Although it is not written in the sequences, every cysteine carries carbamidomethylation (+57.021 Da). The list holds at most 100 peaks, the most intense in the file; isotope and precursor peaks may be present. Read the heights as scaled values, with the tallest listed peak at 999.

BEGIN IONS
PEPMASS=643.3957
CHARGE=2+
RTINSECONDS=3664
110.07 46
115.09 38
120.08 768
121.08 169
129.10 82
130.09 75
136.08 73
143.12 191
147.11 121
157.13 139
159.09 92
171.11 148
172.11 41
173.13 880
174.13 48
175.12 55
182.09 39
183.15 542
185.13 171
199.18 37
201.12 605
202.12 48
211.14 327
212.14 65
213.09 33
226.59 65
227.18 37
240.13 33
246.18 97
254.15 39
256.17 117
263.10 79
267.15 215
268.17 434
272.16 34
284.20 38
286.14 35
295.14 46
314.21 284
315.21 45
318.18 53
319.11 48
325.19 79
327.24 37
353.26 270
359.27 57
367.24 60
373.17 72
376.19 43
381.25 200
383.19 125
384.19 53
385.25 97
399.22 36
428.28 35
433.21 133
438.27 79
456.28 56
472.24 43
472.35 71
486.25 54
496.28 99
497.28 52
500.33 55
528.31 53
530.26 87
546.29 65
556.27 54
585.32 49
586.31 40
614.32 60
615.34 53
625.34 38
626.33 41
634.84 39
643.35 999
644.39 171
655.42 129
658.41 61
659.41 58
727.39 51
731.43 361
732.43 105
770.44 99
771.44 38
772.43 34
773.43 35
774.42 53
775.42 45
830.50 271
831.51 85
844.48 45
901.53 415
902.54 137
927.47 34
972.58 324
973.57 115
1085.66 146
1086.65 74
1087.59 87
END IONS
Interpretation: SILAAVSGDLIVK (confidence 0.99)
Mods: none
Formula: C58H104N14O18
Precursor error: +9.0 ppm
Intensity explained: 37%
Observed mass: 1284.777 Da
Ions assigned: 147.11 y1, 246.18 y2, 359.27 y3, 472.35 y4, 731.43 y7, 830.50 y8, 901.53 y9, 972.58 y10, 1085.66 y11, 201.12 b2, 314.21 b3, 385.25 b4, 456.28 b5, 129.10 y1-H2O, 130.09 y1-NH3, 367.24 b4-H2O, 438.27 b5-H2O, 173.13 a2, 256.17 int LAA, 286.14 int GDL, 373.17 int SGDL, 174.13 a2 isotope, 732.43 y7 isotope, 831.51 y8 isotope, 902.54 y9 isotope, 973.57 y10 isotope

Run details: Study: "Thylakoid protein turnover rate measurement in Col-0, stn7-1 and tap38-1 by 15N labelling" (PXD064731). The sample derives from Arabidopsis thaliana. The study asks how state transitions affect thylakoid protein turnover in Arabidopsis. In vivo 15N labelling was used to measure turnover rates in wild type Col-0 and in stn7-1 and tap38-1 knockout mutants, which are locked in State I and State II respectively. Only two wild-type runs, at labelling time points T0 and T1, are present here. Recorded for this sample: strain: Col-0; genotype: wild type; treatment: 15N metabolic labelling. Proteolysis was carried out with trypsin. The fragmentation method was HCD, and the measurements were made on Orbitrap Exploris 240.